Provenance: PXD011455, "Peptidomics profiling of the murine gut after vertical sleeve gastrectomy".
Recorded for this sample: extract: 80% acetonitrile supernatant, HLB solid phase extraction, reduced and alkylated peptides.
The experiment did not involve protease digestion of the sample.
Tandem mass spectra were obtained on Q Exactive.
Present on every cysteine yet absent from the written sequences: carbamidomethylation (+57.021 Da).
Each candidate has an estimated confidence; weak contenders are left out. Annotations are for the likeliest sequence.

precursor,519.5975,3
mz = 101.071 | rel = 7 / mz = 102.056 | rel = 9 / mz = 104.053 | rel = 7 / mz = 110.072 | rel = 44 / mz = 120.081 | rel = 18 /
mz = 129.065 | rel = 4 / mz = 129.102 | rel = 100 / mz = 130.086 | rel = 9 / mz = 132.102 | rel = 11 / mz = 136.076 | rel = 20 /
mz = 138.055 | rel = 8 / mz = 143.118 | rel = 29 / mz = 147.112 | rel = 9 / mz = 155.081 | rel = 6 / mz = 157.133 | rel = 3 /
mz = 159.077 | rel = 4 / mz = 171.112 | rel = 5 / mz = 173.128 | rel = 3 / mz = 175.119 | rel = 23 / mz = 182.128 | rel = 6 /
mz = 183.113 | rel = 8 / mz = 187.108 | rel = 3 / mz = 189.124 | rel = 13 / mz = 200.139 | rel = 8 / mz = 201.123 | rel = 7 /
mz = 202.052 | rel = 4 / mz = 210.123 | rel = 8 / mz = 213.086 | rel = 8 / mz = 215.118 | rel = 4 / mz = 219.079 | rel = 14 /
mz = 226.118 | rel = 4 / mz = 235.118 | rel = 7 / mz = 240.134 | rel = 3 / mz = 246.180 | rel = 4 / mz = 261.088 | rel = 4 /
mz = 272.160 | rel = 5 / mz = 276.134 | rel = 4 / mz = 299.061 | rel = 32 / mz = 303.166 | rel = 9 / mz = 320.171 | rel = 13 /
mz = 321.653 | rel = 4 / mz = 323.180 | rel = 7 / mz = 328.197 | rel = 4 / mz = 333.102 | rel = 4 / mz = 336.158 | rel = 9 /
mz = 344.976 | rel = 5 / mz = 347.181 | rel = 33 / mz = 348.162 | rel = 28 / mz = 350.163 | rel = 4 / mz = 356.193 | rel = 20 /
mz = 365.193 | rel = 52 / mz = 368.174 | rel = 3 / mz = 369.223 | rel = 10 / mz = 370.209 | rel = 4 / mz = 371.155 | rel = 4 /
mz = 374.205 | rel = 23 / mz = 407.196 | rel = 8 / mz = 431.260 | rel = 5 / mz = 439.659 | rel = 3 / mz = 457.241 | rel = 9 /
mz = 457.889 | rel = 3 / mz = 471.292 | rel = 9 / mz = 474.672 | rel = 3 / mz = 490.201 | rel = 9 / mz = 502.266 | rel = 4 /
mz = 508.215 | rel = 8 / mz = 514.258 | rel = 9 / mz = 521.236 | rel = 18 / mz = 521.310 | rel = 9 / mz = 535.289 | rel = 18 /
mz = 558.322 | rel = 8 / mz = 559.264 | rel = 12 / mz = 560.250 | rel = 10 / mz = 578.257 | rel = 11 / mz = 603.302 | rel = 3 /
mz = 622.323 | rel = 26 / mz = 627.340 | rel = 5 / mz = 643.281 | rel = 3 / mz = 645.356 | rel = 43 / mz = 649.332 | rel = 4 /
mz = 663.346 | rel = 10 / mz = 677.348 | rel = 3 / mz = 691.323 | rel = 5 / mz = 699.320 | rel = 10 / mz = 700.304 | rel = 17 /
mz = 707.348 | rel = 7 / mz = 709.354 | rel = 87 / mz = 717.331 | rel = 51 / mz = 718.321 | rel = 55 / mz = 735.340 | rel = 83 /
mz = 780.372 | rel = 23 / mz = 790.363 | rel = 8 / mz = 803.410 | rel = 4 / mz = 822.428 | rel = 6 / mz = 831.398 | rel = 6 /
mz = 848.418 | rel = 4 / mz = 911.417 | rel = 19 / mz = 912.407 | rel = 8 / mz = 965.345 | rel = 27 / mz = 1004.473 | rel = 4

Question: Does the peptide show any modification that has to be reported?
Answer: Yes, this peptide has oxidation on M13.

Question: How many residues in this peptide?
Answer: 15 residues long.

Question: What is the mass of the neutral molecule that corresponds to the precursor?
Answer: 1555.771 Da, found by subtracting 1.00728 from the m/z and multiplying the difference by 3.

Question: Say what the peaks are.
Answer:
101.071,a1
104.053,Imm-M
110.072,Imm-H
132.102,y1
159.077,int. TG
171.112,y2-H2O
173.128,int. IS-CO
183.113,int. IS-H2O
189.124,y2
200.139,a2
201.123,int. IS
210.123,b2-H2O
213.086,int. PD
219.079,int. AM[Oxidation]
235.118,int. HP
272.160,y3-CH4SO
303.166,int. SSK
336.158,y3
347.181,b3-H2O
348.162,b3-NH3
365.193,b3
368.174,b7^2
371.155,int. PDTG
374.205,int. SSKA
407.196,y4
471.292,y5-CH4SO
535.289,y5
558.322,y6-CH4SO
559.264,b5-H2O
560.250,b5-NH3
622.323,y6
645.356,y7-CH4SO
707.348,a7
709.354,y7
717.331,b7-H2O
718.321,b7-NH3
735.340,b7
831.398,b8-NH3
848.418,b8
1004.473,b10-H2O

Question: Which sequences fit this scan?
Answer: QVHPDTGISSKAM[Oxidation]GI
ID confidence: 99%
Alternatives: none in contention

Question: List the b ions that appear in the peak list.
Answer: b3, b7 and b8.

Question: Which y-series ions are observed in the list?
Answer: y1, y2, y3, y4, y5, y6 and y7.